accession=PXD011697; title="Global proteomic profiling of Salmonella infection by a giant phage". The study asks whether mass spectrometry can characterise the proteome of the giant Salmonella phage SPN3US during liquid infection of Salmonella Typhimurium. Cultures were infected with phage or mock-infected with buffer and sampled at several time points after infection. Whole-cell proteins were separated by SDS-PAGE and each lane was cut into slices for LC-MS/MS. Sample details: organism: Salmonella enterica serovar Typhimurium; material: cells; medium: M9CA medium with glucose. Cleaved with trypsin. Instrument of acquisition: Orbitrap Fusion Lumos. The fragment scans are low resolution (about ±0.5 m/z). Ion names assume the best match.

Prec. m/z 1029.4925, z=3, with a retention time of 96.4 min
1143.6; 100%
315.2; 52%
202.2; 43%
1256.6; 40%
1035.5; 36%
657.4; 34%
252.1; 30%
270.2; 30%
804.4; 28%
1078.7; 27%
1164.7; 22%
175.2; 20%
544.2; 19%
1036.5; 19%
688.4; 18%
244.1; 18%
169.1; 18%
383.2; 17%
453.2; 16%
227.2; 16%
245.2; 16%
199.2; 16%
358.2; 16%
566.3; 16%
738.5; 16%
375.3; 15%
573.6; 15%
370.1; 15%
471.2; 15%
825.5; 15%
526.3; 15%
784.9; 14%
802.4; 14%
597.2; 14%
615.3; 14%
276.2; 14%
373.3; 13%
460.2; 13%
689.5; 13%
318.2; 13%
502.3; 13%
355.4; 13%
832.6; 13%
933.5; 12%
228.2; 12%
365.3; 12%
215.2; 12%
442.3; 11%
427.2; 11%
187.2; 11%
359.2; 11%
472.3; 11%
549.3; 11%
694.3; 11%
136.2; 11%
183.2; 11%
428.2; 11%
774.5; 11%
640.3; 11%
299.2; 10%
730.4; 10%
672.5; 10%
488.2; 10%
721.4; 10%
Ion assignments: {"y1+": 175.2, "y3+": 373.3, "y3++": 187.2, "y4+": 502.3, "y5+": 688.4, "y6+": 825.5, "y8+": 1035.5, "y9+": 1164.7, "y18++": 1078.7, "b2+": 202.2, "b3+": 299.2, "b5+": 471.2, "imm(Y)": 136.2, "y8+ isotope": 1036.5}
Best match: SNPATIMTDPEMADATYIEPIHWEVVR (confidence 0.90)
Theoretical neutral mass: 3085.4525 Da
Mass error: +1.0 ppm
Intensity explained: 24%
Bonds covered: 11 of 26
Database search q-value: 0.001
Peptide ends: one end was not made by the enzyme
Residues the ladder does not order: S1-N2, A4-T5, I6-D9, P10-I18, P20-I21